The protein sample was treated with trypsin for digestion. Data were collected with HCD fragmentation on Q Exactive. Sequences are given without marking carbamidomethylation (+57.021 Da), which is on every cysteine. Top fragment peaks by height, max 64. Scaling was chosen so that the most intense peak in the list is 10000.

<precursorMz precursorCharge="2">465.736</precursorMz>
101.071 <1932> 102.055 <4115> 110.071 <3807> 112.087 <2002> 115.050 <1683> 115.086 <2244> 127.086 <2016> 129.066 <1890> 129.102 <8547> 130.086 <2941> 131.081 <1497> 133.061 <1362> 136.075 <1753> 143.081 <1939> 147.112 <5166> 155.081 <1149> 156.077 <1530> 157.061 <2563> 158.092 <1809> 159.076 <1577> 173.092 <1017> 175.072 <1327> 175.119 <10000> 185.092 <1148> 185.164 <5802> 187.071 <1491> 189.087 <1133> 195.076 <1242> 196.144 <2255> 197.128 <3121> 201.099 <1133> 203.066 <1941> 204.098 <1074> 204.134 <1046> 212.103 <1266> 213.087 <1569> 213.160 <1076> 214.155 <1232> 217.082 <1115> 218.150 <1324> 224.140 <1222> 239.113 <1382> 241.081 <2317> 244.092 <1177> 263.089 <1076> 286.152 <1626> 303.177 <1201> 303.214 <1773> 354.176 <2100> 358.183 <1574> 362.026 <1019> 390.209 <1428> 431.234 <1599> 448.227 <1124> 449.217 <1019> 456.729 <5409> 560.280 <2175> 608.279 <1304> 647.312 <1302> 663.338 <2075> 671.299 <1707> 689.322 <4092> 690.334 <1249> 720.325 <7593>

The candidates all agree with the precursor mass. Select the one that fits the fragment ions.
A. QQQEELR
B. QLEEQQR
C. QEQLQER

QLEEQQR, option B. b and y ions that find a matching peak: 1 for A, 5 for B and 1 for C.

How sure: 98%
Matched peaks:
101.071	a1
102.055	Imm-E
112.087	Imm-R-NH3
158.092	y1-NH3
175.119	y1
214.155	a2
224.140	b2-H2O
286.152	y2-NH3
303.177	y2
431.234	y3
456.729	p-H2O^2
560.280	y4
671.299	y5-H2O
689.322	y5